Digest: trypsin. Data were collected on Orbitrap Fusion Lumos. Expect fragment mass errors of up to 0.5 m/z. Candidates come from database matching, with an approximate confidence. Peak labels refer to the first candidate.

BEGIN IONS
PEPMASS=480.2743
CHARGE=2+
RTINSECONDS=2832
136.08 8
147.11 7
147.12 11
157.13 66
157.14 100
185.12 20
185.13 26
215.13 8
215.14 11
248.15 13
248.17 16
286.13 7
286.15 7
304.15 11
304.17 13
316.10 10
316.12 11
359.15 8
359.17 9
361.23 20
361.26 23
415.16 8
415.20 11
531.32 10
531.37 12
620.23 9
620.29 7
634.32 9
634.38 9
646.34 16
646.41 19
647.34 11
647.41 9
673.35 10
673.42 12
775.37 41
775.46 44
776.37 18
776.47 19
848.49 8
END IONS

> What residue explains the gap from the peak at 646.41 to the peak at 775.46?
The interval measures 129.05 and matches glutamate (E), residue mass 129.04.

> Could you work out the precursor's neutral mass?
The m/z less the proton mass (1.00728), all multiplied by 2, is 958.534 Da.

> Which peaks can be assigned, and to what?
y1 +K at 147.12, y2 +T at 248.17, y3 +L at 361.26, y5 +AV at 531.37, y6 +D at 646.41, y7 +E at 775.46, b2 +AL at 185.13, a2 at 157.14, a3 at 286.13, y7 isotope at 776.37

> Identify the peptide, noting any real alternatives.
ALEDAVLTK
Confidence: very strong
Also possible: none

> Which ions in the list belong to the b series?
b2.

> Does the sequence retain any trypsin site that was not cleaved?
None were missed.